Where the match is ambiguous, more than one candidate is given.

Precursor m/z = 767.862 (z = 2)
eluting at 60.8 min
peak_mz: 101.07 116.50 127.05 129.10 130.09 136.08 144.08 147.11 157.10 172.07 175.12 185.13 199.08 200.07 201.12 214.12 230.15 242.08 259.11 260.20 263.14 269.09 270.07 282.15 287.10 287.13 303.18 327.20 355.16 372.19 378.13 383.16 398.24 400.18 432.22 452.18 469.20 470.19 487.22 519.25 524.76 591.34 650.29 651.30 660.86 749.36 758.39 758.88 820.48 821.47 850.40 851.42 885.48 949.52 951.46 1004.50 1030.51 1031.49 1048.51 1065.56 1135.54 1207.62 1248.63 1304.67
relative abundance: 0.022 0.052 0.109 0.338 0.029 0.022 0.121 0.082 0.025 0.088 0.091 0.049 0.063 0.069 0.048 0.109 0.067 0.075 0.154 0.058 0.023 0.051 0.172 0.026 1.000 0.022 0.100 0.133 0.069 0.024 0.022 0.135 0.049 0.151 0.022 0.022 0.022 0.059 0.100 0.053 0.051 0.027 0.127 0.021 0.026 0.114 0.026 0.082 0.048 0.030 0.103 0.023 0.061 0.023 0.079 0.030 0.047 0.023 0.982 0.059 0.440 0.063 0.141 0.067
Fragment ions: 144.08 -> a(1), 172.07 -> b(1), 175.12 -> y(1), 201.12 -> internal LS, 259.11 -> a(2), 269.09 -> b(2)-H2O, 270.07 -> b(2)-NH3, 287.10 -> b(2), 303.18 -> y(3), 372.19 -> a(3), 383.16 -> b(3)-NH3, 400.18 -> b(3), 432.22 -> y(4), 469.20 -> b(4)-H2O, 470.19 -> b(4)-NH3, 487.22 -> b(4), 519.25 -> y(5), 524.76 -> y(10)(2+), 650.29 -> y(6), 749.36 -> y(7), 850.40 -> y(8), 951.46 -> y(9), 1030.51 -> y(10)-H2O, 1031.49 -> y(10)-NH3, 1048.51 -> y(10), 1135.54 -> y(11), 1248.63 -> y(12)
Likeliest peptide: [+57.0215]-NDLSPTTVMSEGAR
Match confidence: moderate
Competing matches: ND[+57.0215]LSPTTVMSEGAR - very low
Positional isomers that this scan does not fully resolve.

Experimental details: Source organism: Homo sapiens. Conditions of this sample: material: brain tumor tissue; clinical group: meningioma. The protease here was trypsin. The measurements used Q Exactive as the mass spectrometer and HCD for fragmentation.